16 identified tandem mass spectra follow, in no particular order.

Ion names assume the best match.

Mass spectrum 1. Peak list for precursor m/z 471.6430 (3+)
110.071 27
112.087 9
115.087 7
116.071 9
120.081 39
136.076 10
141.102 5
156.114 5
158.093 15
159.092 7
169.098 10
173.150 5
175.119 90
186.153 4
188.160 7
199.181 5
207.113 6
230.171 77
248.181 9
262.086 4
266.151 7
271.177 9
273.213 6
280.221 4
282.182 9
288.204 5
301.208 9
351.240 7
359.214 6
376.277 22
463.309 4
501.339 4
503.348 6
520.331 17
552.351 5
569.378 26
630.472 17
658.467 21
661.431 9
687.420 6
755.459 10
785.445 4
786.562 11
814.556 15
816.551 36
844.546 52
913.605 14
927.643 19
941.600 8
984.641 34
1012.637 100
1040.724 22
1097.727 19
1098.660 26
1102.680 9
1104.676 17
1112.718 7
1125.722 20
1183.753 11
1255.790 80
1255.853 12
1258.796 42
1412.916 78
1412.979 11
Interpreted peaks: y1 +R 175.119, y2 +I 288.204, y5 +PAI 569.378, y6 +W 755.459, y7 +K(tmt) 1112.718, b1 +(tmt)-A 301.208, b2 +K(tmt) 658.467, b3 +W 844.546, b4 +P 941.600, b5 +A 1012.637, b6 +I 1125.722, y1-NH3 158.093, y2-NH3 271.177, y5-NH3 552.351, a1 273.213, a2 630.472, a3 816.551, a4 913.605, a5 984.641, a6 1097.727, parent 1412.916, internal PAI 282.182, imm. R-NH3 112.087, imm. W 159.092, intact tag 230.171
Top hit: (tmt)-AK(tmt)WPAIIR, probability 0.99

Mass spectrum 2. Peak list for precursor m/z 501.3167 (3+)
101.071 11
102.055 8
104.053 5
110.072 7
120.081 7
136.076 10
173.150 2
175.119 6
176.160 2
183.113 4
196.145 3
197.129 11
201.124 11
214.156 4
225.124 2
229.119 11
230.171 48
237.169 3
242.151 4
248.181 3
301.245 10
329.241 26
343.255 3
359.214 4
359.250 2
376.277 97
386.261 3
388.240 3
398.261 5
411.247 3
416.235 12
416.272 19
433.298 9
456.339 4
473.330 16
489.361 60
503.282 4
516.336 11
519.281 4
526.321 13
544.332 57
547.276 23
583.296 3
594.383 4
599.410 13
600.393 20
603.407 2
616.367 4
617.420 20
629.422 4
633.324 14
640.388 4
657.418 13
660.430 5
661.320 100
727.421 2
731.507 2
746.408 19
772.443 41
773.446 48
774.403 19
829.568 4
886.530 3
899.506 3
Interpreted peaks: y1 +K(tmt) 376.277, y2 +I 489.361, y3 +Q 617.420, b1 +(tmt)-V 329.241, b2 +S 416.272, b3 +Q 544.332, b4 +L 657.418, b5 +D 772.443, y1-NH3 359.250, y3-H2O 599.410, y3-NH3 600.393, b2-H2O 398.261, b3-H2O 526.321, b4-NH3 640.388, a1 301.245, a3 516.336, a4 629.422, internal LD-CO 201.124, internal QL-CO 214.156, internal LD 229.119, internal QL 242.151, imm. Q 101.071, intact tag 230.171
Top hit: (tmt)-VSQLDIQIK(tmt), probability 0.99

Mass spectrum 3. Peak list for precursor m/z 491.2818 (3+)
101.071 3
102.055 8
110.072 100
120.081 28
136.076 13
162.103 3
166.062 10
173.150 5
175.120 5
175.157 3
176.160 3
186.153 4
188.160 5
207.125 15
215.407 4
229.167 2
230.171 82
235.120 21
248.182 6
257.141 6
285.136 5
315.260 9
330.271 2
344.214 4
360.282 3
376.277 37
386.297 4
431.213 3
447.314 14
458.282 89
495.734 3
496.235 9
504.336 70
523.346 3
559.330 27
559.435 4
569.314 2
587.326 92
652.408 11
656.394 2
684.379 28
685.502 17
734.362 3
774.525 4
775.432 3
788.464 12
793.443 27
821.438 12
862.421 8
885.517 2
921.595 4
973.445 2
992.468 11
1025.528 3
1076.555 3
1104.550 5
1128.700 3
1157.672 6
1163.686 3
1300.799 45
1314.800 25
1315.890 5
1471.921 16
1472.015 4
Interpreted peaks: y1 +K(tmt) 376.277, y2 +A 447.314, y3 +G 504.336, y5 +HF 788.464, y6 +P 885.517, b2 +(tmt)-LD 458.282, b3 +E 587.326, b4 +P 684.379, b5 +H 821.438, b7 +FG 1025.528, b3-H2O 569.314, a1 315.260, a3 559.330, a5 793.443, internal PH-CO 207.125, internal PH 235.120, internal HF-CO 257.141, internal HF 285.136, imm. E 102.055, imm. H 110.072, imm. F 120.081, intact tag 230.171
Top hit: (tmt)-LDEPHFGAK(tmt), probability 0.99

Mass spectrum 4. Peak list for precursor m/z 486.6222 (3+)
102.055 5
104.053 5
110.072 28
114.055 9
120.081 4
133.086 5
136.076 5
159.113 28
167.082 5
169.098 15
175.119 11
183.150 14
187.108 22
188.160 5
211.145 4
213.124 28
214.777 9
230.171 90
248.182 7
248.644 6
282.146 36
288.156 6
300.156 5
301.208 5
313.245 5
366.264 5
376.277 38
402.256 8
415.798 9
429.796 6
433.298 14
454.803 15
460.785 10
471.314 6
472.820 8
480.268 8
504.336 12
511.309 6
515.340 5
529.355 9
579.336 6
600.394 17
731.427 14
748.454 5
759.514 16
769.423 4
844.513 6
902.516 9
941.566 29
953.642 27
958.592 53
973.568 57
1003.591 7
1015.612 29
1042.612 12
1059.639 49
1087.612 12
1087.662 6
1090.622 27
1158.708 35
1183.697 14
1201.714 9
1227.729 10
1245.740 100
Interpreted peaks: y1 +K(tmt) 376.277, y4 +RDT 748.454, y6 +PI 958.592, y7 +T 1059.639, y8 +V 1158.708, y9 +S 1245.740, b1 +(ac)-A 114.055, b2 +V 213.124, b3 +S 300.156, y4-NH3 731.427, y5-NH3 844.513, y6-NH3 941.566, y7-NH3 1042.612, y9-H2O 1227.729, b3-H2O 282.146, internal SVT 288.156, intact tag 230.171
Top hit: (ac)-AVSVTPIRDTK(tmt), probability 0.99

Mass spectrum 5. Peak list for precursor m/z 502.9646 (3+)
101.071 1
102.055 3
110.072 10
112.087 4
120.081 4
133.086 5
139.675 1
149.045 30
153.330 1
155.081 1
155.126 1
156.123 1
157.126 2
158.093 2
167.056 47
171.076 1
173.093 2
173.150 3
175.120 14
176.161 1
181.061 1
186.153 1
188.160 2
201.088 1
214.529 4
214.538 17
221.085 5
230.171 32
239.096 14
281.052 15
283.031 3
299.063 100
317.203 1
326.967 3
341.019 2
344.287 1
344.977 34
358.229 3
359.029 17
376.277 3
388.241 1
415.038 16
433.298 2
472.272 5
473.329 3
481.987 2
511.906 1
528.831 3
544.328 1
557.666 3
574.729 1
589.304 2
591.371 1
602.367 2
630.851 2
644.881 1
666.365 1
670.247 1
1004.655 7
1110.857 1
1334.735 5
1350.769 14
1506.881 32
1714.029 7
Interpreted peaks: y1 +R 175.120, b1 +(tmt)-Q 358.229, b2 +N 472.272, b5++ +INK(tmt) 528.831, b6++ +F 602.367, y1-NH3 158.093, parent 1506.881, imm. Q 101.071, imm. E 102.055, imm. R-NH3 112.087, imm. F 120.081, intact tag 230.171
Top hit: (tmt)-QNINK(tmt)FER, probability 0.90

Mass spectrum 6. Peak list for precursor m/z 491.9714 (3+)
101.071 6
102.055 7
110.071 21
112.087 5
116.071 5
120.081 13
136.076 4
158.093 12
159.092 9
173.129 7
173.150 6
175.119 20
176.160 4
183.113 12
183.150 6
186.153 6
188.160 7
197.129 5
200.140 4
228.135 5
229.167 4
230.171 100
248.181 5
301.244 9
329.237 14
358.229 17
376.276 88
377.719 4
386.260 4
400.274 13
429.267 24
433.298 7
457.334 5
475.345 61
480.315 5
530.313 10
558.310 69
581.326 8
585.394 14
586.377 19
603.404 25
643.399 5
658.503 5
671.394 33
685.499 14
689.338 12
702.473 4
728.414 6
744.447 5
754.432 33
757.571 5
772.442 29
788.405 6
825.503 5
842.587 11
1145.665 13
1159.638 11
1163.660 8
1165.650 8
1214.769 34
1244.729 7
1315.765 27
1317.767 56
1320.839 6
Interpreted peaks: y1 +K(tmt) 376.276, y2 +V 475.345, y3 +Q 603.404, y4 +V 702.473, b1 +(tmt)-Q 358.229, b2 +A 429.267, b3 +E 558.310, b4 +L 671.394, b5 +T 772.442, y2-H2O 457.334, y3-H2O 585.394, y3-NH3 586.377, b5-H2O 754.432, a3 530.313, a4 643.399, a5 744.447, internal VQ-CO 200.140, internal VQ 228.135, imm. Q 101.071, imm. E 102.055, intact tag 230.171
Top hit: (tmt)-QAELTVQVK(tmt), probability 0.99

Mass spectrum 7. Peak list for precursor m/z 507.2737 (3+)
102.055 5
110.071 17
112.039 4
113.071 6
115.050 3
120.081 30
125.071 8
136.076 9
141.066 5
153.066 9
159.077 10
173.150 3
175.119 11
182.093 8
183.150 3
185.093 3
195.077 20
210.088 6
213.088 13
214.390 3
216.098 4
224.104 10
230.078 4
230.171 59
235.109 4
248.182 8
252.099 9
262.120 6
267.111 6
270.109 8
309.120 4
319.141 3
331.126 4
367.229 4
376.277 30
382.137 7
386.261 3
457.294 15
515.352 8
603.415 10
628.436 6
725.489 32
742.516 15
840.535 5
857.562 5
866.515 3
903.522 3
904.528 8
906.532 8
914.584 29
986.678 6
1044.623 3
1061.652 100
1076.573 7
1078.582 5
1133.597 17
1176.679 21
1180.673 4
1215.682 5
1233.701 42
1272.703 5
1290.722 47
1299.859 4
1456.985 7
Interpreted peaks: y1 +K(tmt) 376.277, y4 +PLR 742.516, y6++ +GN 457.294, y2-NH3 515.352, y3-NH3 628.436, y4-NH3 725.489, y9-NH3 1215.682, y10-NH3 1272.703, b2-H2O 213.088, b3-H2O 270.109, a1 102.055, internal TGG 216.098, internal GGD 230.078, internal FGN 319.141, internal TGGD 331.126, imm. F 120.081, intact tag 230.171
Top hit: (ac)-STGGDFGNPLRK(tmt), probability 0.90

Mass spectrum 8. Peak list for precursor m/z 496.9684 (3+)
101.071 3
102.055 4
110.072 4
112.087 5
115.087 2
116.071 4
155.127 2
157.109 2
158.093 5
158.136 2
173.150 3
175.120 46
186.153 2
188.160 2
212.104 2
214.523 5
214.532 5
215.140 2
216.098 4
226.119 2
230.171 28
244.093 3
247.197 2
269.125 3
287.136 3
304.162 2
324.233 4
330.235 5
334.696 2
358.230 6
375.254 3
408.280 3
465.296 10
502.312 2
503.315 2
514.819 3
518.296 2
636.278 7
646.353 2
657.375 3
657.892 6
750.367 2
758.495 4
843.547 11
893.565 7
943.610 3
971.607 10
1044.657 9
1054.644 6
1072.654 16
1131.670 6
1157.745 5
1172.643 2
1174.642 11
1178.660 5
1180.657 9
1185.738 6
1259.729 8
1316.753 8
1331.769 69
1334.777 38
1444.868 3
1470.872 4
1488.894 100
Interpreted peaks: y1 +R 175.120, y2 +E 304.162, y4 +TI 518.296, y5 +Q 646.353, y6++ +K(tmt) 502.312, y7 +Q 1131.670, b1 +(tmt)-Q 358.230, b3 +QK(tmt) 843.547, b4 +Q 971.607, b5 +T 1072.654, b6 +I 1185.738, b7++ +E 657.892, y1-H2O 157.109, y1-NH3 158.093, y2-NH3 287.136, b5-H2O 1054.644, a1 330.235, a4 943.610, a5 1044.657, a6 1157.745, parent 1488.894, imm. Q 101.071, imm. E 102.055, imm. R-NH3 112.087, intact tag 230.171
Top hit: (tmt)-QQK(tmt)QTIER, probability 0.99

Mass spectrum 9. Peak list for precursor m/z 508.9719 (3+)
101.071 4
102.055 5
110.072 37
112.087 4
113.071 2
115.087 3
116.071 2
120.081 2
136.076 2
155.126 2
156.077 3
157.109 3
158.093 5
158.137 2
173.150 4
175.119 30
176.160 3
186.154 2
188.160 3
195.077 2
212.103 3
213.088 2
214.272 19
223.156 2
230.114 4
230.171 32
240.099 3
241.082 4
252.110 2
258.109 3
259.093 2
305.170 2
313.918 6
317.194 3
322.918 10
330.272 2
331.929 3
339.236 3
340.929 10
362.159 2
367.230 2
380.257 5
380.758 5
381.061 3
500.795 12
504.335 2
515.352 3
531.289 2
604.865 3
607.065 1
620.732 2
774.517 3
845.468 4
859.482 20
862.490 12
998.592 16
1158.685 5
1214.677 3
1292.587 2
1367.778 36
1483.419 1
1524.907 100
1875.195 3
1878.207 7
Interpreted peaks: y1 +R 175.119, y3 +AA 317.194, y9 1158.685, b1 +(tmt)-H 367.230, b4++ +AGN 305.170, b7++ +IK(tmt)E 604.865, y1-H2O 157.109, y1-NH3 158.093, a1 339.236, parent 1524.907, imm. E 102.055, imm. H 110.072, imm. R-NH3 112.087, intact tag 230.171
Top hit: (tmt)-HAGNIK(tmt)EAAR, probability 0.90

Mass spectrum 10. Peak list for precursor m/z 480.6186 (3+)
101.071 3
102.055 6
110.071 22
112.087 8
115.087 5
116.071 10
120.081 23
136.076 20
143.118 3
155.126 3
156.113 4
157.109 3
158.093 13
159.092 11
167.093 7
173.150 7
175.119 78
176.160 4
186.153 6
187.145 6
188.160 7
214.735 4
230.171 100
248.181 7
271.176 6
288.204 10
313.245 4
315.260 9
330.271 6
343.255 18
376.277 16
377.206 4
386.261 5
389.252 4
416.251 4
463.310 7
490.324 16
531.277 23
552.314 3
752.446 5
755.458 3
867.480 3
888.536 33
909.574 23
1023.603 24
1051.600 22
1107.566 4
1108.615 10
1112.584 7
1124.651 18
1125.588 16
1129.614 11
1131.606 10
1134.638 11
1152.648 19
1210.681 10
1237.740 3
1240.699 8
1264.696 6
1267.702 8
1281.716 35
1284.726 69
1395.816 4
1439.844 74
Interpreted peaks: y1 +R 175.119, y2 +I 288.204, y3 +T 389.252, y4 +Y 552.314, y5 +K(tmt) 909.574, b1 +(tmt)-W 416.251, b2 +D 531.277, b3 +K(tmt) 888.536, b4 +Y 1051.600, b5 +T 1152.648, y1-H2O 157.109, y1-NH3 158.093, y2-NH3 271.176, b5-H2O 1134.638, a4 1023.603, a5 1124.651, parent 1439.844, imm. R-NH3 112.087, imm. Y 136.076, imm. W 159.092, intact tag 230.171
Top hit: (tmt)-WDK(tmt)YTIR, probability 0.99

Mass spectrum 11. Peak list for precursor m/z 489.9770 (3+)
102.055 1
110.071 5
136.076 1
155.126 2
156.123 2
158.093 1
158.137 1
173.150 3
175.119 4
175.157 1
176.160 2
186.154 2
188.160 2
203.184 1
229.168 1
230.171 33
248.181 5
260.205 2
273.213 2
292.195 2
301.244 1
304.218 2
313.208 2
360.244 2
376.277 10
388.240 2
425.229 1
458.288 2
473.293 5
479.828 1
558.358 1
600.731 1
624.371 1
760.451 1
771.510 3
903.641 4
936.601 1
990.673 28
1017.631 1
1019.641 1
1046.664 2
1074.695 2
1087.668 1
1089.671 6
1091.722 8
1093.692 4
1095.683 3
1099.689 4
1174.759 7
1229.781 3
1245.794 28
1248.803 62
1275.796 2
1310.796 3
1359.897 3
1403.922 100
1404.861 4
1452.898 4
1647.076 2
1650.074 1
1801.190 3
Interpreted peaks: y1 +K(tmt) 376.277, y4 +GK(tmt)I 903.641, y5 +S 990.673, y6 +T 1091.722, y6-NH3 1074.695, intact tag 230.171
Top hit: (tmt)-M(ox)TSGK(tmt)IK(tmt), probability 0.90

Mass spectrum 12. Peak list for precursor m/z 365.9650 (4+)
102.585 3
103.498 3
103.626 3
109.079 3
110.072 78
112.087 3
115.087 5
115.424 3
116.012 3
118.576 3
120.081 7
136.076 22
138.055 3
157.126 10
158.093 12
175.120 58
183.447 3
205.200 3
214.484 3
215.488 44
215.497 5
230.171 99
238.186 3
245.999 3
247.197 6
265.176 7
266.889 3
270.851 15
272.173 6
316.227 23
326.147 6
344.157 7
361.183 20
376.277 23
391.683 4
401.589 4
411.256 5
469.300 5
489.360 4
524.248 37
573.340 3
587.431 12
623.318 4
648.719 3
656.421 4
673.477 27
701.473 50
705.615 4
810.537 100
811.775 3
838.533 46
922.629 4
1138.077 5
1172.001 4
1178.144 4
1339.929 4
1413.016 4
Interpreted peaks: y1 +R 175.120, y3 +GE 361.183, y4 +Y 524.248, y5 +V 623.318, b1 +(tmt)-K(tmt) 587.431, b2 +N 701.473, b3 +H 838.533, b4++ +V 469.300, y1-NH3 158.093, y3-NH3 344.157, b3-NH3++ 411.256, a2 673.477, a3 810.537, imm. H 110.072, imm. R-NH3 112.087, imm. Y 136.076, intact tag 230.171
Top hit: (tmt)-K(tmt)NHVYGER, probability 0.99

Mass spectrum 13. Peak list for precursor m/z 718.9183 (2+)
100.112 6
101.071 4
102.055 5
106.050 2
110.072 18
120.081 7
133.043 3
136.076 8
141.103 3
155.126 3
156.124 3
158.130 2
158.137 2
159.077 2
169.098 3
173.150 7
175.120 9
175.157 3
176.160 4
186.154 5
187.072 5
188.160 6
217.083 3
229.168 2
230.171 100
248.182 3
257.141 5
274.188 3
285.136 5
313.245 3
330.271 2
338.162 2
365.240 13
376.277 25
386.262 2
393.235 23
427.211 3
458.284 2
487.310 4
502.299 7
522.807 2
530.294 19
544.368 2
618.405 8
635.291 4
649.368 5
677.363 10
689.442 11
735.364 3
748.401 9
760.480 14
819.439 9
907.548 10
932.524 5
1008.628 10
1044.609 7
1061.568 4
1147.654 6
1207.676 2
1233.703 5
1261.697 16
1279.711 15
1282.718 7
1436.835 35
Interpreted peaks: y1 +K(tmt) 376.277, y3 +LE 618.405, y4 +A 689.442, y5 +A 760.480, y6 +F 907.548, y7 +H 1044.609, y7++ 522.807, b1 +(tmt)-Y 393.235, b2 +H 530.294, b3 +F 677.363, b4 +A 748.401, b5 +A 819.439, b6 +L 932.524, b7 +E 1061.568, y2-H2O 487.310, a1 365.240, a2 502.299, a3 649.368, parent 1436.835, internal HF-CO 257.141, internal HF 285.136, internal HFAA 427.211, imm. E 102.055, imm. H 110.072, imm. F 120.081, imm. Y 136.076, intact tag 230.171
Top hit: (tmt)-YHFAALEK(tmt), probability 0.99

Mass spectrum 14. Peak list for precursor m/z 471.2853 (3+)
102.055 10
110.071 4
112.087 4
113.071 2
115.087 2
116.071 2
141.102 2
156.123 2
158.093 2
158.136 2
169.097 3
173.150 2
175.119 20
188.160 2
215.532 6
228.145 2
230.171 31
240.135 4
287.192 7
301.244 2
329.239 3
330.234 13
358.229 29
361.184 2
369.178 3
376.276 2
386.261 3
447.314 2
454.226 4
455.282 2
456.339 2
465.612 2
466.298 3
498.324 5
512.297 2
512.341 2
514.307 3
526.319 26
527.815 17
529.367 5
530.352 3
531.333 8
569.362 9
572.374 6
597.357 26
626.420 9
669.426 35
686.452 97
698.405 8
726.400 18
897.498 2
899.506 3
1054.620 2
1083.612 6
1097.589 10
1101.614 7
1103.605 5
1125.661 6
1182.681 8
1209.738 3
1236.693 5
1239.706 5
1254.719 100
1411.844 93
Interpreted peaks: y1 +R 175.119, y4 +PGK(tmt) 686.452, y8 1054.620, y8++ 527.815, y9 +A 1125.661, b1 +(tmt)-G 287.192, b2 +A 358.229, b3 +P 455.282, b4 +A 526.319, b5 +A 597.357, b6 +E 726.400, y1-NH3 158.093, y3-NH3 572.374, y4-NH3 669.426, a2 330.234, a4 498.324, a5 569.362, a6 698.405, parent-NH3+++ 465.612, parent 1411.844, internal AP-CO 141.102, internal AP 169.097, internal APA 240.135, internal PAAE 369.178, internal PGK(tmt) 512.341, imm. E 102.055, imm. R-NH3 112.087, intact tag 230.171
Top hit: (tmt)-GAPAAEPGK(tmt)R, probability 0.99

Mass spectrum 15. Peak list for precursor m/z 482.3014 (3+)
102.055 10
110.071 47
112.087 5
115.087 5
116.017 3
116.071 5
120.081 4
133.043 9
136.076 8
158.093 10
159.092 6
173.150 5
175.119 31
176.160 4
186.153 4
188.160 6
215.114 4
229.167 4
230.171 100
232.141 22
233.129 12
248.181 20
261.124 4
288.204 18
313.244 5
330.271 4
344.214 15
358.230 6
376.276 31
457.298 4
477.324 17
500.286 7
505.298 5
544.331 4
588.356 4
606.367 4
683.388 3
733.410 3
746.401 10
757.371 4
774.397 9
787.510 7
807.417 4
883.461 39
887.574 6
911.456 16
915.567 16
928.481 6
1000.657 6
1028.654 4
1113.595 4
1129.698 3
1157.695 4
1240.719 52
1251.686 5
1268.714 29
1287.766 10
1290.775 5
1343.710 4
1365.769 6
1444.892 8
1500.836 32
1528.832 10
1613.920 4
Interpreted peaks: y1 +R 175.119, y2 +I 288.204, b3 +(tmt)-AK(tmt)E 787.510, b4 +Q 915.567, b5 +L 1028.654, b6 +E 1157.695, y1-NH3 158.093, a4 887.574, a5 1000.657, a6 1129.698, parent 1444.892, imm. E 102.055, imm. R-NH3 112.087, intact tag 230.171
Top hit: (tmt)-AK(tmt)EQLEIR, probability 0.90

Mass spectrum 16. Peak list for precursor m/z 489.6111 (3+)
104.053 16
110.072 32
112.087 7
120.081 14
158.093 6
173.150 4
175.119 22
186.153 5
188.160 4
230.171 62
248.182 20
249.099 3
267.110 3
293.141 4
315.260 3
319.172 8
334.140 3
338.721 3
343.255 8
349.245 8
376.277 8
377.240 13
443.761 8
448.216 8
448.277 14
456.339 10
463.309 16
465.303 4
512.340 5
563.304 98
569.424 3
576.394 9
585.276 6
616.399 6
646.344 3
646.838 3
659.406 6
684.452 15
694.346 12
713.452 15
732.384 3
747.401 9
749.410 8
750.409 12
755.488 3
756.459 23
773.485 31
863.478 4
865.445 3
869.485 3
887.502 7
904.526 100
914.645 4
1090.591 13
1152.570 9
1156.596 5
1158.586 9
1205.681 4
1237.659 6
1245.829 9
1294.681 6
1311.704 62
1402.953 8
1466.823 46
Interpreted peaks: y1 +R 175.119, y4++ +GK(tmt)S 338.721, y5 +P 773.485, y6 +M 904.526, y8 +AD 1090.591, b1 +(tmt)-F 377.240, b2 +A 448.277, b3 +D 563.304, b4 +M 694.346, b7 +PGK(tmt) 1205.681, y1-NH3 158.093, y4-NH3 659.406, y5-NH3 756.459, y6-NH3 887.502, y6-H2O++ 443.761, a1 349.245, parent 1466.823, internal PGK(tmt) 512.340, imm. M 104.053, imm. R-NH3 112.087, imm. F 120.081, intact tag 230.171
Top hit: (tmt)-FADMPGK(tmt)SR, probability 0.99

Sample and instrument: The biological material was derived from Homo sapiens. The peptides result from digestion with trypsin. The mass spectrometer used for acquisition was Q Exactive HF-X. Fragment peaks have been charge-reduced to 1+ wherever their charge could be determined.